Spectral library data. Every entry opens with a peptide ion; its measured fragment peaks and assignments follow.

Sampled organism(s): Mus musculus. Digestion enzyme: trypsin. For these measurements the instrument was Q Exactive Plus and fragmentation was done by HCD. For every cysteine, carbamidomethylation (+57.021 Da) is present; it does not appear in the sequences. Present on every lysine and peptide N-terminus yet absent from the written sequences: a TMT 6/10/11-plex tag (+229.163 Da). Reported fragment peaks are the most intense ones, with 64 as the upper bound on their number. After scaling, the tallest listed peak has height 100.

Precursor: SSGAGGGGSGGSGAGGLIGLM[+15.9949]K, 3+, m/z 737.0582
	230.169 = 100.00 whole tag
	629.416 = 93.41 y(4)-64
	693.414 = 68.60 y(4)
	376.274 = 64.01 y(1)
	532.291 = 48.93 b(4)
	564.263 = 46.26
	512.320 = 40.92
	718.427 = 40.14
	459.311 = 35.77 y(2)-64
	498.322 = 35.62
	814.415 = 31.86
	523.310 = 31.01 y(2)
	742.500 = 30.00 y(5)-64
	447.311 = 27.20
	546.380 = 26.20
	443.790 = 25.54
	760.375 = 25.49 b(8)
	589.359 = 24.52
	544.250 = 24.39
	703.355 = 23.27 b(7)
	806.497 = 21.69 y(5)
	847.407 = 21.02 b(9)
	813.913 = 20.74
	1023.631 = 19.64
	646.336 = 19.20 b(6)
	918.541 = 19.12
	589.314 = 18.71 b(5)
	443.713 = 18.70
	1290.583 = 18.54 b(16)
	886.572 = 17.98
	680.409 = 17.80
	110.071 = 17.43
	415.203 = 16.87
	155.081 = 16.75
	481.229 = 16.36
	631.900 = 16.26
	636.790 = 15.94
	995.636 = 14.38
	904.428 = 14.37 b(10)
	175.118 = 14.12
	184.071 = 13.54
	572.394 = 13.38 y(3)-64
	248.180 = 13.23
	1185.700 = 12.52
	352.181 = 12.24
	961.449 = 12.13 b(11)
	380.691 = 12.07
	337.186 = 11.89
	506.733 = 11.81
	331.217 = 11.41
	969.624 = 11.12 y(8)-64
	645.898 = 10.86
	560.278 = 10.85
	403.752 = 10.63 y(5)(2+)
	535.245 = 10.60
	636.393 = 10.48 y(3)
	831.509 = 10.19
	143.117 = 9.96
	830.400 = 9.86
	593.353 = 9.70
	1048.480 = 9.68 b(12)
	831.978 = 9.64
	424.208 = 9.63
	1105.503 = 9.52 b(13)
Estimated confidence: 99%

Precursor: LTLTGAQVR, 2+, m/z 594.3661
	230.169 = 100.00 whole tag
	175.118 = 61.00 y(1)
	248.179 = 36.60
	1032.606 = 36.01
	1031.601 = 31.46
	715.451 = 29.52 b(5)
	343.252 = 28.50 b(1)
	1030.599 = 27.49
	845.478 = 27.20 y(8)
	315.258 = 23.71 a(1)
	786.487 = 22.00 b(6)
	444.299 = 19.65 b(2)
	914.545 = 18.38 b(7)
	1029.599 = 17.58
	158.092 = 16.34 y(1)-17
	557.383 = 15.58 b(3)
	110.071 = 15.45
	658.430 = 12.13 b(4)
	101.071 = 11.93 imm. Q
	958.561 = 11.04
	120.080 = 10.93
	349.224 = 10.84
	744.432 = 10.67 y(7)
	631.348 = 9.68 y(6)
	257.159 = 9.48 y(2)-17
	572.353 = 9.44
	116.070 = 9.00
	188.158 = 8.36
	530.303 = 7.69 y(5)
	585.362 = 7.64 precursor-18(2+)
	320.713 = 7.59
	186.152 = 6.43
	758.493 = 6.24 a(6)
	115.086 = 6.22
	112.087 = 6.04 imm. R-17
	173.149 = 5.08
	1013.579 = 4.98
	142.097 = 4.97
	358.169 = 4.73 internal TGAQ
	183.112 = 4.71
	257.123 = 4.64 internal GAQ
	136.075 = 4.53
	176.159 = 4.36
	400.274 = 4.29
	200.102 = 4.23 internal AQ
	274.186 = 4.21 y(2)
	803.521 = 3.98
	801.450 = 3.85
	215.138 = 3.72 internal TL
	540.822 = 3.61
	529.390 = 3.48 a(3)
	187.143 = 3.46 internal TL-28
	367.208 = 3.42
	159.076 = 3.31 internal TG
	368.191 = 3.29
	385.217 = 3.29 y(3)-17
	987.576 = 3.25
	376.273 = 3.25
	230.112 = 3.09 internal TGA
	565.347 = 2.93
	886.551 = 2.70 a(7)
	229.185 = 2.70
	426.233 = 2.66
	393.749 = 2.62
Estimated confidence: 99%

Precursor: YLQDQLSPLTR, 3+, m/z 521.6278
	393.232 = 100.00 b(1)
	506.316 = 89.40 b(2)
	573.334 = 84.72 y(5)
	486.302 = 82.76 y(4)
	230.169 = 67.14 whole tag
	749.400 = 55.81 b(4)
	634.374 = 50.39 b(3)
	175.118 = 46.83 y(1)
	686.418 = 33.94 y(6)
	248.180 = 28.32
	376.274 = 28.32
	523.343 = 28.22
	877.457 = 26.98 b(5)
	101.071 = 25.81 imm. Q
	243.655 = 25.66 y(4)(2+)
	244.092 = 24.46 internal QD
	133.060 = 23.95
	389.249 = 22.33 y(3)
	183.149 = 20.56 internal PL-28
	574.289 = 20.24
	431.244 = 20.03
	365.237 = 18.59 a(1)
	226.081 = 18.29
	500.284 = 17.90
	136.075 = 17.68 imm. Y
	469.275 = 16.38 y(4)-17
	259.139 = 16.26 y(2)-17
	227.065 = 15.28
	276.166 = 14.87 y(2)
	478.321 = 14.18 a(2)
	403.249 = 14.15
	256.144 = 13.24
	120.081 = 13.10
	453.227 = 12.96
	157.097 = 11.66 internal SP-28
	211.143 = 11.44 internal PL
	766.425 = 11.16
	499.949 = 11.03
	299.678 = 10.80
	185.092 = 10.61 internal SP
	492.232 = 10.10
	797.448 = 10.02 y(7)-17
	133.086 = 9.91
	528.333 = 9.82
	495.773 = 9.58
	158.092 = 9.40 y(1)-17
	606.379 = 9.05 a(3)
	243.108 = 8.76
	312.154 = 8.64
	312.191 = 8.53 internal PLT
	279.144 = 8.07
	477.323 = 7.90
	284.138 = 7.82
	199.071 = 7.57
	849.464 = 7.57 a(5)
	197.128 = 7.56
	509.769 = 7.48
	317.691 = 7.42
	732.373 = 7.27 b(4)-17
	110.071 = 7.09
	263.191 = 6.93
	439.230 = 6.92
	181.060 = 6.33
	209.055 = 6.12
Estimated confidence: 99%

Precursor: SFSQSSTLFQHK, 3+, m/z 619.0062
	539.355 = 100.00
	248.180 = 76.76
	230.169 = 56.30 whole tag
	376.274 = 29.37 y(1)
	513.333 = 21.97 y(2)
	120.081 = 21.01 imm. F
	110.071 = 19.19 imm. H
	175.118 = 18.90
	393.225 = 16.20
	257.170 = 13.31 y(2)(2+)
	109.076 = 12.04
	392.222 = 10.19
	679.359 = 7.90 b(4)
	936.458 = 7.54 b(7)-18
	954.468 = 7.34 b(7)
	788.456 = 7.33 y(4)
	201.101 = 6.72
	766.388 = 6.42 b(5)
	312.195 = 6.25
	464.267 = 5.50 b(2)
	468.733 = 5.32
	350.980 = 5.29
	136.075 = 4.74
	188.159 = 4.70
	101.071 = 4.66 imm. Q
	641.390 = 4.57 y(3)
	243.165 = 4.54
	551.300 = 4.48 b(3)
	521.344 = 4.39
	312.686 = 4.14 y(3)-17(2+)
	624.364 = 4.07 y(3)-17
	565.320 = 4.06
	853.420 = 4.03 b(6)
	1067.548 = 4.02 b(8)
	326.152 = 3.87
	331.177 = 3.83
	835.408 = 3.74 b(6)-18
	779.362 = 3.63
	171.076 = 3.54
	243.079 = 3.53
	317.200 = 3.47 b(1)
	471.311 = 3.44
	108.044 = 3.34
	176.159 = 3.31
	850.443 = 3.14
	477.322 = 3.12
	409.204 = 3.11
	610.318 = 3.08
	249.097 = 3.03
	651.364 = 3.02 a(4)
	343.253 = 2.98
	458.279 = 2.86
	533.290 = 2.83 b(3)-18
	235.131 = 2.81
	186.152 = 2.68
	604.271 = 2.67
	432.253 = 2.61
	374.694 = 2.60
	322.033 = 2.53
	301.207 = 2.53
	579.766 = 2.37
	375.215 = 2.31
	340.184 = 2.11
	115.086 = 1.73
Estimated confidence: 99%

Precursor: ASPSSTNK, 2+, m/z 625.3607
	230.169 = 100.00 whole tag
	301.206 = 29.54 b(1)
	388.238 = 26.14 b(2)
	862.479 = 20.15 y(6)
	1092.677 = 18.82
	1092.579 = 18.62
	1094.685 = 16.09
	376.274 = 15.28 y(1)
	273.211 = 14.09 a(1)
	360.243 = 12.09 a(2)
	949.513 = 11.51 y(7)
	107.967 = 11.22
	1091.578 = 10.24
	1091.687 = 8.42
	490.317 = 8.35 y(2)
	188.159 = 7.22
	358.159 = 7.16
	173.149 = 6.64
	186.152 = 6.55
	616.353 = 6.38 precursor-18(2+)
	1020.544 = 6.12
	591.365 = 5.78 y(3)
	176.159 = 5.67
	248.180 = 5.52
	587.428 = 5.33
	247.196 = 5.24
	309.061 = 5.04
	262.207 = 4.64
	765.428 = 4.55 y(5)
	663.385 = 4.46
	110.071 = 4.37
	287.122 = 3.99
	572.322 = 3.96 b(4)
	678.396 = 3.93 y(4)
	156.123 = 3.75
	874.439 = 3.73 b(7)
	892.453 = 3.66
	463.307 = 3.64
	175.156 = 3.60
	659.354 = 3.36 b(5)
	1020.641 = 3.24
	164.920 = 3.20
	892.546 = 3.14
	787.503 = 2.90
	157.132 = 2.83
	159.133 = 2.81
	303.233 = 2.65
	464.754 = 2.63
	760.400 = 2.62 b(6)
	560.279 = 2.58
	229.166 = 2.44
	616.902 = 2.20
	582.374 = 1.61
	461.243 = 1.54
	610.354 = 1.46
	547.849 = 1.46
	246.155 = 1.42
	617.332 = 1.42
	875.430 = 1.42
	792.383 = 1.39
	313.242 = 1.37
	344.211 = 1.35
	157.097 = 1.32
	431.744 = 1.32 y(6)(2+)
Estimated confidence: 99%